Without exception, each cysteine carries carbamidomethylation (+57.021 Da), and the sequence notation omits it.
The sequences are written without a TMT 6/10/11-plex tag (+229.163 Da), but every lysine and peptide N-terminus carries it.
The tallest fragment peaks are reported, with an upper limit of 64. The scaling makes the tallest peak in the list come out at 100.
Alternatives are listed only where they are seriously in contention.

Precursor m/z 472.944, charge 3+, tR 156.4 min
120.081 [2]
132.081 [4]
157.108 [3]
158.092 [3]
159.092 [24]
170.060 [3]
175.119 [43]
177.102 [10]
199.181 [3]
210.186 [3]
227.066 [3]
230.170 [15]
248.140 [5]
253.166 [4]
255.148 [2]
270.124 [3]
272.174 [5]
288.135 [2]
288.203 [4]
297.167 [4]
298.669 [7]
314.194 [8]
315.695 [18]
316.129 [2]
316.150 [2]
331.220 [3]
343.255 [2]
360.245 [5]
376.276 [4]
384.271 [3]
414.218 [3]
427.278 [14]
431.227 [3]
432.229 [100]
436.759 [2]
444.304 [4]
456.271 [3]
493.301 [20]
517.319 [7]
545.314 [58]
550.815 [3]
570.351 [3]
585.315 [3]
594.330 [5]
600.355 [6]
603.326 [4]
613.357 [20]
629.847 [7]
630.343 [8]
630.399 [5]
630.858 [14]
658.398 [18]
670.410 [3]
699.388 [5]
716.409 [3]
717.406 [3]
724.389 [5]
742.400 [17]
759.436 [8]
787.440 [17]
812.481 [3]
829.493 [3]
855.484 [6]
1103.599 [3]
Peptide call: SDLLEWIRR (very strong, 99%)
Elemental formula: C61[13C]4H106N17[15N]O17 | Theoretical neutral mass: 1415.8088 Da | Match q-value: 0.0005 | Observed mass: 1415.810 Da
Ion assignments: 157.108 y1-H2O | 158.092 y1-NH3 | 159.092 Imm-W | 175.119 y1 | 230.170 tag ion | 288.135 internal EW-CO | 314.194 y2-NH3 | 315.695 y4++ | 316.129 internal EW | 331.220 y2 | 414.218 b2-H2O | 427.278 y3-NH3 | 432.229 b2 | 436.759 y6++ | 444.304 y3 | 456.271 internal WIR | 493.301 y7++ | 517.319 a3 | 545.314 b3 | 550.815 y8++ | 585.315 internal EWIR | 613.357 y4-NH3 | 630.399 a4 | 658.398 b4 | 742.400 y5-NH3 | 787.440 b5 | 855.484 y6-NH3

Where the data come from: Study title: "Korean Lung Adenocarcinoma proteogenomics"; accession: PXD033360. Source organism: Homo sapiens. Sample conditions: material: lung tissue; clinical group: never-smoker lung adenocarcinoma without EGFR or ALK alteration; extract: tryptic peptides, high-pH reversed-phase fraction, global proteome; fraction: 20. The proteins underwent trypsin digestion. Fragmentation by HCD; spectra measured on Q Exactive.